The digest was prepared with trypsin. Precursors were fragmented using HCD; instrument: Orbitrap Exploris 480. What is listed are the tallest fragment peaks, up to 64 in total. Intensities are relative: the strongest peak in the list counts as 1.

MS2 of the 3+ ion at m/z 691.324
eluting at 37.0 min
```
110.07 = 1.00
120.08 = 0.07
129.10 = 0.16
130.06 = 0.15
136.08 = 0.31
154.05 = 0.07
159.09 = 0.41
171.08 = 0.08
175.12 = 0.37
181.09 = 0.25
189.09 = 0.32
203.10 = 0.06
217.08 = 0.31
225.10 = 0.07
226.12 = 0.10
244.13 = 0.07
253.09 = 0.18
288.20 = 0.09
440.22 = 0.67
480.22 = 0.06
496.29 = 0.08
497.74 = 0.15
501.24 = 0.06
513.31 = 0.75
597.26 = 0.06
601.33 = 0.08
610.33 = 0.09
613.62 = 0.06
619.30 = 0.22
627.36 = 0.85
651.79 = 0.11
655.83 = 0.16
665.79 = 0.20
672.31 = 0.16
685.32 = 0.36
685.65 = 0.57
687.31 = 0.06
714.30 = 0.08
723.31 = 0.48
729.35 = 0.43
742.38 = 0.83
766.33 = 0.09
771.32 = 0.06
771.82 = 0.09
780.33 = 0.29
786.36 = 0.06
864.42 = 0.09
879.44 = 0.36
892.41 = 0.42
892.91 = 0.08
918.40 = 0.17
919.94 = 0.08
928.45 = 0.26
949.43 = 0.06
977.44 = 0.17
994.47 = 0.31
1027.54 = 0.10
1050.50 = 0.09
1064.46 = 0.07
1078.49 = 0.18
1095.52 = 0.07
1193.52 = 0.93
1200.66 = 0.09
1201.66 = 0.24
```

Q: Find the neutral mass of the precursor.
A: 2070.950 Da, where the mass equals 3 times (m/z − 1.00728).

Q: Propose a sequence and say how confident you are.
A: {"SEAGRVEYWDHN[Deamidated]NPQIR": "99%"}

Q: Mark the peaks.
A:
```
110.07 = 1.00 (imm H)
120.08 = 0.07 (unknown)
129.10 = 0.16 (unknown)
130.06 = 0.15 (unknown)
136.08 = 0.31 (imm Y)
154.05 = 0.07 (unknown)
159.09 = 0.41 (imm W)
171.08 = 0.08 (unknown)
175.12 = 0.37 (y1)
181.09 = 0.25 (unknown)
189.09 = 0.32 (a2)
203.10 = 0.06 (unknown)
217.08 = 0.31 (b2)
225.10 = 0.07 (int(DH-CO))
226.12 = 0.10 (int(PQ))
244.13 = 0.07 (unknown)
253.09 = 0.18 (int(DH))
288.20 = 0.09 (y2)
440.22 = 0.67 (y7(2+))
480.22 = 0.06 (unknown)
496.29 = 0.08 (y4-NH3)
497.74 = 0.15 (y8(2+))
501.24 = 0.06 (b5)
513.31 = 0.75 (y4)
597.26 = 0.06 (b10(2+))
601.33 = 0.08 (unknown)
610.33 = 0.09 (y5-NH3)
613.62 = 0.06 (unknown)
619.30 = 0.22 (y15(3+))
627.36 = 0.85 (y5)
651.79 = 0.11 (unknown)
655.83 = 0.16 (unknown)
665.79 = 0.20 (b11(2+))
672.31 = 0.16 (y10(2+))
685.32 = 0.36 (precursor-H2O(3+))
685.65 = 0.57 (precursor-NH3(3+))
687.31 = 0.06 (unknown)
714.30 = 0.08 (b12-H2O(2+))
723.31 = 0.48 (b12(2+))
729.35 = 0.43 (b7)
742.38 = 0.83 (y6)
766.33 = 0.09 (unknown)
771.32 = 0.06 (b13-H2O(2+))
771.82 = 0.09 (b13-NH3(2+))
780.33 = 0.29 (b13(2+))
786.36 = 0.06 (y12(2+))
864.42 = 0.09 (y13(2+))
879.44 = 0.36 (y7)
892.41 = 0.42 (b8)
892.91 = 0.08 (unknown)
918.40 = 0.17 (unknown)
919.94 = 0.08 (unknown)
928.45 = 0.26 (y15(2+))
949.43 = 0.06 (b16(2+))
977.44 = 0.17 (y8-NH3)
994.47 = 0.31 (y8)
1027.54 = 0.10 (unknown)
1050.50 = 0.09 (a9)
1064.46 = 0.07 (unknown)
1078.49 = 0.18 (b9)
1095.52 = 0.07 (unknown)
1193.52 = 0.93 (b10)
1200.66 = 0.09 (unknown)
1201.66 = 0.24 (unknown)
```